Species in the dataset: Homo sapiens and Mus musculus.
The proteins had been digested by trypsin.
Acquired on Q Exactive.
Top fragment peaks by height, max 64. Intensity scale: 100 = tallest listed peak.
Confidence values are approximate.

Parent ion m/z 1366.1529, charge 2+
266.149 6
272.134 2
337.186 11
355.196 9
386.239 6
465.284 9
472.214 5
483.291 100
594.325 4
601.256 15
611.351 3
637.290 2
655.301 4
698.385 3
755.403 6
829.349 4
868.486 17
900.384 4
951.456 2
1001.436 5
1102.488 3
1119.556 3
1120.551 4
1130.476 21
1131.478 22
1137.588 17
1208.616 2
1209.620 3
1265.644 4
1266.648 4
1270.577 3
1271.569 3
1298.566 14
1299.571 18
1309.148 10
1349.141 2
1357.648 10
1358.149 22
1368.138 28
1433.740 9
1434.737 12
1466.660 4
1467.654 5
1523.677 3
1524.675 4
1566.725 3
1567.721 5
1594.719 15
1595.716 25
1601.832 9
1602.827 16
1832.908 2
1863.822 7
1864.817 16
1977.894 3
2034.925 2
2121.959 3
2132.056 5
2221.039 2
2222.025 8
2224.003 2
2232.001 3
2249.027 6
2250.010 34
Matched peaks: 483.291 (y5), 1595.716 (b16 isotope), 1131.478 (b10 isotope), 1358.149 (precursor-17(2+) isotope), 1130.476 (b10), 1299.571 (b12 isotope), 1137.588 (y12), 868.486 (y9), 1864.817 (b19 isotope), 1602.827 (y18 isotope), 601.256 (b5), 1594.719 (b16), 1298.566 (b12), 1434.737 (y16 isotope), 337.186 (int(PAPA)), 1357.648 (precursor-17(2+)), 1601.832 (y18), 1433.740 (y16), 1863.822 (b19), 386.239 (y4), 755.403 (y8), 2249.027 (b23), 266.149 (int(PAP)), 1567.721 (a16 isotope), 472.214 (b4), 1467.654 (b14 isotope), 1001.436 (b9), 1524.675 (b15 isotope), 829.349 (b7), 1466.660 (b14), 1266.648 (y14 isotope), 900.384 (b8), 594.325 (y6-17), 1120.551 (y12-17), 1265.644 (y14), 1566.725 (a16), 1102.488 (a10), 1271.569 (a12 isotope), 1523.677 (b15), 2232.001 (b23-17), 1209.620 (y13 isotope), 1270.577 (a12), 698.385 (y7), 611.351 (y6), 1208.616 (y13), 272.134 (b2)
Candidate: DRAEEPMATEPAPAGAPGDLGSQPPAAK
Confidence: secure
Next best: none close
Formula: C115H183N33O42S | Error: -0.2 ppm | Intensity explained: 78% | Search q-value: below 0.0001 | From protein: Clustered mitochondria protein homolog (CLUH, O75153) | Organism: Homo sapiens | Neutral mass: 2730.291 Da | Residues the ladder does not order: D1-R2, A3-E4, P6-M7, P11-A12, P13-A14, P17-D19, P25-K28